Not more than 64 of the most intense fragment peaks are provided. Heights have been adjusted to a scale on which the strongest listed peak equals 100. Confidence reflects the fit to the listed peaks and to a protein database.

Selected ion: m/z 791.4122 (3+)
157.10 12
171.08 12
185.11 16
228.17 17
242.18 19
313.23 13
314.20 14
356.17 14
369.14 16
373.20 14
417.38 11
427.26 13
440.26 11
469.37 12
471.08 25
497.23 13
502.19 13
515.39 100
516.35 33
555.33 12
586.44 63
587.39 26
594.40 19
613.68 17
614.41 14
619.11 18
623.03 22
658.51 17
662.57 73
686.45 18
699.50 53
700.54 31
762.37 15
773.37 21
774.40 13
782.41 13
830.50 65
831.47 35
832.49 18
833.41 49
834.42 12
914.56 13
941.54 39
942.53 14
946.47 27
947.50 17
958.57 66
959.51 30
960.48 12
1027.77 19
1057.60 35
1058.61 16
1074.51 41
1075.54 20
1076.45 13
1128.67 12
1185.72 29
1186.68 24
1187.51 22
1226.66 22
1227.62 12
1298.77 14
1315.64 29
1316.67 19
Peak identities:
515.39 y5
586.44 y6
699.50 y7
830.50 y8
958.57 y9
1057.60 y10
1128.67 y11
1185.72 y12
1298.77 y13
373.20 b3
502.19 b4
762.37 b6
833.41 b7
417.38 b7(2+)
946.47 b8
1074.51 b9
594.40 b10(2+)
623.03 b11(2+)
1315.64 b12
658.51 b12(2+)
313.23 y3-18
314.20 y3-17
941.54 y9-17
356.17 b3-17
1226.66 b11-18
516.35 y5 M+1
587.39 y6 M+1
700.54 y7 M+1
831.47 y8 M+1
834.42 b7 M+1
942.53 y9-17 M+1
947.50 b8 M+1
959.51 y9 M+1
1058.61 y10 M+1
1075.54 b9 M+1
1186.68 y12 M+1
1227.62 b11-18 M+1
1316.67 b12 M+1
Interpretation: DKEEMEALQLGAVQMLAPSLAK (prob. 99%)
PTMs: none
Elemental formula: C102H174N26O34S2
Monoisotopic mass: 2371.2127 Da
Precursor mass error: +0.9 ppm
Backbone bonds with an ion: 14 of 21
Precursor neutral mass: 2371.215 Da
Order not shown by the fragments: D1-E3, M5-E6, P18-K22

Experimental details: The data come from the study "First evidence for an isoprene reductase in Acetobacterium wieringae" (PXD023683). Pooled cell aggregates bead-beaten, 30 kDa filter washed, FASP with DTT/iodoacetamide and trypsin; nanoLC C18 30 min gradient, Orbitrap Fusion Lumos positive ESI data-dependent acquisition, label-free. The sample: organism: enrichment culture (Acetobacterium wieringae and Comamonas sp.); material: cells; medium: H2/bicarbonate minimal medium; treatment: no isoprene; time: 10 days. The protein sample was treated with trypsin for digestion. Instrument and fragmentation method: Orbitrap Fusion Lumos, HCD. Fragment tolerance: 0.5 m/z.